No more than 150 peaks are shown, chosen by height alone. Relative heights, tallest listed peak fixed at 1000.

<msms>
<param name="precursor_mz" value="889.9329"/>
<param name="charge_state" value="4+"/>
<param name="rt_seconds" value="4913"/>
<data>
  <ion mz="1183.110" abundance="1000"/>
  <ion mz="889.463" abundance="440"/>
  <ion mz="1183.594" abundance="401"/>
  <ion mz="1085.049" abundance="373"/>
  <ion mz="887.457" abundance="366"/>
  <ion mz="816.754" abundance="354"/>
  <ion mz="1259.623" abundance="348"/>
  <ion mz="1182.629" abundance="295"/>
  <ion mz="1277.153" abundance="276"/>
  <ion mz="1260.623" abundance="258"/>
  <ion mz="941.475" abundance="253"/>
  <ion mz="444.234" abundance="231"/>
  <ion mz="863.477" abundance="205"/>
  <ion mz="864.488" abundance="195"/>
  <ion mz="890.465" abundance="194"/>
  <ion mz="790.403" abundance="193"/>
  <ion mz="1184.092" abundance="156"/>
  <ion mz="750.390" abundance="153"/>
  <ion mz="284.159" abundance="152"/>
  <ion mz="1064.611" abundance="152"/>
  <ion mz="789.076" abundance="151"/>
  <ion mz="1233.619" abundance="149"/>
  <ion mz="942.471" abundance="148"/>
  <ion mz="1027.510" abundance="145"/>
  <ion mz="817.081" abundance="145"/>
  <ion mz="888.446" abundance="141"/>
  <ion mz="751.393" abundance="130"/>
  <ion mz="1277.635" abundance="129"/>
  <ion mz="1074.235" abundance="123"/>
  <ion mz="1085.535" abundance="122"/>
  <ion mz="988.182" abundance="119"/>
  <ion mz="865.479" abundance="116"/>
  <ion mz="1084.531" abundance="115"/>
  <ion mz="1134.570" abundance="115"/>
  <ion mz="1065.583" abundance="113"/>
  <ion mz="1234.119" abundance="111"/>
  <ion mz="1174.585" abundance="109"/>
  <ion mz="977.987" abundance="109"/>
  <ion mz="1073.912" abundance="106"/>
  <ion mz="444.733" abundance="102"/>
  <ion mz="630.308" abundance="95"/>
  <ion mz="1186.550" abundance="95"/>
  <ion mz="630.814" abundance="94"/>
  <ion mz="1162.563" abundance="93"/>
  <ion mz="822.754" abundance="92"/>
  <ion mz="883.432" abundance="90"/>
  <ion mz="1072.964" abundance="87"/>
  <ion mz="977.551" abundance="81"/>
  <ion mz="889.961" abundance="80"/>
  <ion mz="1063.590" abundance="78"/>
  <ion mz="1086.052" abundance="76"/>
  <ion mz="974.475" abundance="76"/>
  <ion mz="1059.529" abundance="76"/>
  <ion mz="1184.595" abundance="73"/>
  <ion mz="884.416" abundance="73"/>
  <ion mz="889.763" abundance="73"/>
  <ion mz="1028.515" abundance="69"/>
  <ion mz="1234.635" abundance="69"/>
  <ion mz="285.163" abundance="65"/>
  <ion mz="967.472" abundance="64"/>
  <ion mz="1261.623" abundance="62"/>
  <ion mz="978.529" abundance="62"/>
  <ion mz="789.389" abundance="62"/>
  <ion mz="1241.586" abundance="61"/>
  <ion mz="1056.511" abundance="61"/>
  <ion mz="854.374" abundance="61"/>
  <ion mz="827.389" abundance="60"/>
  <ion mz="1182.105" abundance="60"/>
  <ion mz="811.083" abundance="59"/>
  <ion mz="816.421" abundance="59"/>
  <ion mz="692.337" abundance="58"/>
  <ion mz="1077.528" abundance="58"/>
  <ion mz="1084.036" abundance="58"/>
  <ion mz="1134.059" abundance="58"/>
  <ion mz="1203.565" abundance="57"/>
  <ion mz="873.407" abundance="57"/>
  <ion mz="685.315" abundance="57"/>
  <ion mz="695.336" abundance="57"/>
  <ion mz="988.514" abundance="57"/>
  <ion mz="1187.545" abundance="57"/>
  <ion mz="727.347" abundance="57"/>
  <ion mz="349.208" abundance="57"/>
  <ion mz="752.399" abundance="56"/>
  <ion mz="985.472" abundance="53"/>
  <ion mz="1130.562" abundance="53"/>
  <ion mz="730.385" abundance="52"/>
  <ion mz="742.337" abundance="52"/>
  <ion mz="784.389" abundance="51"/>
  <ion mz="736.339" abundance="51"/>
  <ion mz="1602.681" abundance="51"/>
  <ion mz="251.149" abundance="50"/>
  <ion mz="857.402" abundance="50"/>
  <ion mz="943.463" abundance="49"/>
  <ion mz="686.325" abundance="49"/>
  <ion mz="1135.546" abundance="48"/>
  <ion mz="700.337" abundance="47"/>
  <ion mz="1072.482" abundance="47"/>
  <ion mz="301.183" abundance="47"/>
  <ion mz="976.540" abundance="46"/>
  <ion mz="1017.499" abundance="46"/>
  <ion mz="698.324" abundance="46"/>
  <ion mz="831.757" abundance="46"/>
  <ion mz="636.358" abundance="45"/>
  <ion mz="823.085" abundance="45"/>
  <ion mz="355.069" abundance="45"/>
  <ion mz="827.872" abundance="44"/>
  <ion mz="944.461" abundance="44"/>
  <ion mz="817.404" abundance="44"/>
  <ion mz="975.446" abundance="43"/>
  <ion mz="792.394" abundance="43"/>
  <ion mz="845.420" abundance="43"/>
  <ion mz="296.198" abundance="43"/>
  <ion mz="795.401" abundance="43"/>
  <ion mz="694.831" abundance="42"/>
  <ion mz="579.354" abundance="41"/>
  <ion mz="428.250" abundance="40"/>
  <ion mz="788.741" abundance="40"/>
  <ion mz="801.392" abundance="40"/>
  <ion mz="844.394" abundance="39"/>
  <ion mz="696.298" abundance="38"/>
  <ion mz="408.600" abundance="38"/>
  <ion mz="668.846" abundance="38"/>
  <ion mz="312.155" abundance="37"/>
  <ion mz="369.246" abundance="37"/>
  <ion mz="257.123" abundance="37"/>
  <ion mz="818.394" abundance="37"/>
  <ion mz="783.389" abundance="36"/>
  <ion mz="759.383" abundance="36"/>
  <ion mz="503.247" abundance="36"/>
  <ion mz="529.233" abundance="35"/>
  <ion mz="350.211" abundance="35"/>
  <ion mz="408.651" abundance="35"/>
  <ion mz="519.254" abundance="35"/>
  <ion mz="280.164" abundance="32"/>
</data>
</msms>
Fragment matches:
- y8, 790.403
- y9, 887.457
- y9++, 444.234
- y10, 974.475
- y12, 1162.563
- y13, 1259.623
- y13++, 630.308
- y15++, 730.385
- b4, 369.246
- b7, 700.337
- b9, 884.416
- b10, 985.472
- b11, 1056.511
- b17, 1602.681
- y13-H2O, 1241.586
- y27-H2O++, 1277.635
- b10-H2O, 967.472
- a11, 1028.515
- y9++ isotope, 444.733
- y13++ isotope, 630.814
- y13 isotope, 1260.623
- y13 2nd isotope, 1261.623
Proposed sequence: VGLVEDSPSTAGDGDDSPVVSLTVPSTSPPSSSGLSR
Assignment confidence: 0.90
Molecular formula: C148H242N40O61; Monoisotopic mass: 3555.7064 Da; Intensity explained: 19%; From protein: Phosphofurin acidic cluster sorting protein 1 (Pacs1, Q8K212); Organism: Mus musculus; Observed mass: 3555.702 Da
Probable second peptide in the scan: ISTPVDVNNREMMLSIINSSITTK (3+), giving y3 349.208, y6 636.358, y8 863.477, y10 1063.590

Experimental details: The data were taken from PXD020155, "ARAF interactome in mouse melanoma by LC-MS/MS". This sample is of Mus musculus origin. The sample: strain: NRAS-mutated mouse melanoma cells; material: cultured melanoma cells; medium: HAM F-12 with 10% fetal bovine serum; extract: anti-ARAF immunoprecipitation, on-bead tryptic digest. The proteins were cleaved with trypsin. Instrument = Q Exactive HF-X; fragmentation = HCD.